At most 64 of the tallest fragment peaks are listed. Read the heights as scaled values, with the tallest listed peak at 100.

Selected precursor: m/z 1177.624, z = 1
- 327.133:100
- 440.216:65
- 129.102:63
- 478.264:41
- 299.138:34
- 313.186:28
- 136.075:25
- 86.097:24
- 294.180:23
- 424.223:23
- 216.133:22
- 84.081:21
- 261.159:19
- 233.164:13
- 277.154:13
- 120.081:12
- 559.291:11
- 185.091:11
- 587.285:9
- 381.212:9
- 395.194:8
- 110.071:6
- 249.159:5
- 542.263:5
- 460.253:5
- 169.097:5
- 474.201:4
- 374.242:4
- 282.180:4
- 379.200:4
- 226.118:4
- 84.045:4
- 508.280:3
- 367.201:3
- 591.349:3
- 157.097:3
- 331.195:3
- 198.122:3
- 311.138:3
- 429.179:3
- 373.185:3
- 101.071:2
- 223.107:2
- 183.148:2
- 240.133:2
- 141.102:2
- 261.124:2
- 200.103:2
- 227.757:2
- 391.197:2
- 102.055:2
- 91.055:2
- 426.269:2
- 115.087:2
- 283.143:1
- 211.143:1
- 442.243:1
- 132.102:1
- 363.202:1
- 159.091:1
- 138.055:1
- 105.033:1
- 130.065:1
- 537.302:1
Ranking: {"YYIFIPSKF": "very strong"}
Modifications: none; Calculated monoisotopic mass: 1176.6219 Da; Matched intensity: 77%; Cleavages seen: 6 of 8; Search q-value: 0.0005; From protein: Probable ATP-dependent RNA helicase DDX47 (DDX47, Q9H0S4); Residues: 241-249; Precursor neutral mass: 1176.617 Da; Residues the ladder does not order: K8-F9
Peak labels: {"b2+": 327.133, "b3+": 440.216, "y4+": 478.264, "a2+": 299.138, "int PSK": 313.186, "Y immonium": 136.075, "L/I immonium": 86.097, "y2+": 294.180, "int YIF": 424.223, "int SK": 216.133, "K-NH3 immonium": 84.081, "int IF": 261.159, "int IF-CO": 233.164, "int YI": 277.154, "F immonium": 120.081, "a4+": 559.291, "int PS": 185.091, "b4+": 587.285, "y3+": 381.212, "int YI-CO": 249.159, "y4-H2O+": 460.253, "int IFI": 374.242, "y5+": 591.349, "int PS-CO": 157.097, "int SK-H2O": 198.122, "int IP-CO": 183.148, "int IPSK": 426.269, "int IP": 211.143, "y3-H2O+": 363.202, "int YIFI": 537.302}

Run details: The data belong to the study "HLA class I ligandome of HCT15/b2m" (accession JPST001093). The sample material stems from Homo sapiens. The experiment did not involve protease digestion of the sample. Measurements were performed with Q Exactive as the instrument.